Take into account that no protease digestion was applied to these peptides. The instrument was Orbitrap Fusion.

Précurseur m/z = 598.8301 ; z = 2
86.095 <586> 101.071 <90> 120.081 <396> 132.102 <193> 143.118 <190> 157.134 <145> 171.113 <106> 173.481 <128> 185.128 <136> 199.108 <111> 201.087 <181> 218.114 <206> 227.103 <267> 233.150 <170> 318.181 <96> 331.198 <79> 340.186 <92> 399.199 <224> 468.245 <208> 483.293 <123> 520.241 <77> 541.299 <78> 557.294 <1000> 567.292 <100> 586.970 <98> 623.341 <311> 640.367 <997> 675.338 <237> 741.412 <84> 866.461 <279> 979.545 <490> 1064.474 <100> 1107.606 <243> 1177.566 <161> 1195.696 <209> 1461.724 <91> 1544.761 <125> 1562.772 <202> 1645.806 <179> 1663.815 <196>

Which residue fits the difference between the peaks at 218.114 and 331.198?
That is a gap of 113.084, so it matches leucine or isoleucine (L/I) (residue mass 113.084).

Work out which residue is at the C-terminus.
Alanine (A).

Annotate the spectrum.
{"y_2+": 218.114, "y_3+": 331.198, "y_5+": 557.294, "b_2+": 185.128, "b_5+": 541.299, "b_6+": 640.367, "b_8+": 866.461, "b_9+": 979.545, "b_10+": 1107.606, "y_2-NH3+": 201.087, "b_6-NH3+": 623.341, "a_2+": 157.134, "int PE-CO": 199.108, "int PE": 227.103, "int PEI": 340.186, "int PEIQ": 468.245, "imm. L/I": 86.095, "imm. Q": 101.071}

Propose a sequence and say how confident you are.
ALLENVPEIQA [very strong]